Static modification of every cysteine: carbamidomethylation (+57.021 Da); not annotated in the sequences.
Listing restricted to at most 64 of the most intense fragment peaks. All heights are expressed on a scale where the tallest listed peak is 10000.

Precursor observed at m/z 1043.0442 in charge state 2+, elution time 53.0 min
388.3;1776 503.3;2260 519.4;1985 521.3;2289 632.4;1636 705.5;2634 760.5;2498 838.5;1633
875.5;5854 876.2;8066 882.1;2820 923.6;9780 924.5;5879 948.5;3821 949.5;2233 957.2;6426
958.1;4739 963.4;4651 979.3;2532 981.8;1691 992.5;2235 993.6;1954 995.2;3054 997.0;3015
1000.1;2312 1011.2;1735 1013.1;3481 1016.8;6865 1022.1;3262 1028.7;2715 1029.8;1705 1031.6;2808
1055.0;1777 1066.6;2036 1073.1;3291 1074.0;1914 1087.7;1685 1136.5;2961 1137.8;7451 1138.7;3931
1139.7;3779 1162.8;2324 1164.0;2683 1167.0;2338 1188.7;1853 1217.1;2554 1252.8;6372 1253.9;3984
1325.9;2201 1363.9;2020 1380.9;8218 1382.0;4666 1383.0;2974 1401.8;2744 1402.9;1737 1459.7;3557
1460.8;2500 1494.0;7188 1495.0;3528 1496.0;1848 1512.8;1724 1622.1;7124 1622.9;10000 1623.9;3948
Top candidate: TAYKGALQDTIYQLMGGVR
Reliability: 0.99
Calculated mass: 2084.0725 Da
Error: +0.7 ppm
Intensity explained: 47%
Bonds covered: 12 of 18
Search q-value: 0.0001
Organism: Staphylococcus aureus
Observed mass: 2084.074 Da
Order not shown by the fragments: T1-A2, G5-A6, T10-I11, G16-R19
Fragment matches:
388.3;1776 [y4+] 503.3;2260 [b5-H2O+] 519.4;1985 [y5+] 521.3;2289 [unassigned] 632.4;1636 [y6+] 705.5;2634 [b7+] 760.5;2498 [y7+] 838.5;1633 [unassigned]
875.5;5854 [y16++] 876.2;8066 [unassigned] 882.1;2820 [unassigned] 923.6;9780 [y8+] 924.5;5879 [y8+ iso1] 948.5;3821 [b9+] 949.5;2233 [b9+ iso1] 957.2;6426 [y17++]
958.1;4739 [unassigned] 963.4;4651 [unassigned] 979.3;2532 [unassigned] 981.8;1691 [unassigned] 992.5;2235 [unassigned] 993.6;1954 [unassigned] 995.2;3054 [unassigned] 997.0;3015 [unassigned]
1000.1;2312 [unassigned] 1011.2;1735 [unassigned] 1013.1;3481 [unassigned] 1016.8;6865 [unassigned] 1022.1;3262 [unassigned] 1028.7;2715 [unassigned] 1029.8;1705 [unassigned] 1031.6;2808 [unassigned]
1055.0;1777 [unassigned] 1066.6;2036 [unassigned] 1073.1;3291 [unassigned] 1074.0;1914 [unassigned] 1087.7;1685 [unassigned] 1136.5;2961 [unassigned] 1137.8;7451 [y10+] 1138.7;3931 [y10+ iso1]
1139.7;3779 [unassigned] 1162.8;2324 [b11+] 1164.0;2683 [unassigned] 1167.0;2338 [unassigned] 1188.7;1853 [unassigned] 1217.1;2554 [unassigned] 1252.8;6372 [y11+] 1253.9;3984 [y11+ iso1]
1325.9;2201 [b12+] 1363.9;2020 [y12-NH3+] 1380.9;8218 [y12+] 1382.0;4666 [y12+ iso1] 1383.0;2974 [unassigned] 1401.8;2744 [unassigned] 1402.9;1737 [unassigned] 1459.7;3557 [unassigned]
1460.8;2500 [unassigned] 1494.0;7188 [y13+] 1495.0;3528 [y13+ iso1] 1496.0;1848 [unassigned] 1512.8;1724 [unassigned] 1622.1;7124 [y15+] 1622.9;10000 [unassigned] 1623.9;3948 [unassigned]

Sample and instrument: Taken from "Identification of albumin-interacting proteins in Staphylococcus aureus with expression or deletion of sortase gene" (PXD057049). Taxonomy: Staphylococcus aureus. The sample: genotype: wild type; treatment: albumin bait; extract: albumin pull-down. Digestion of the proteins employed trypsin. Data were collected with CID fragmentation on LTQ Orbitrap Elite. Fragment masses are of low resolution, good to about 0.5 m/z.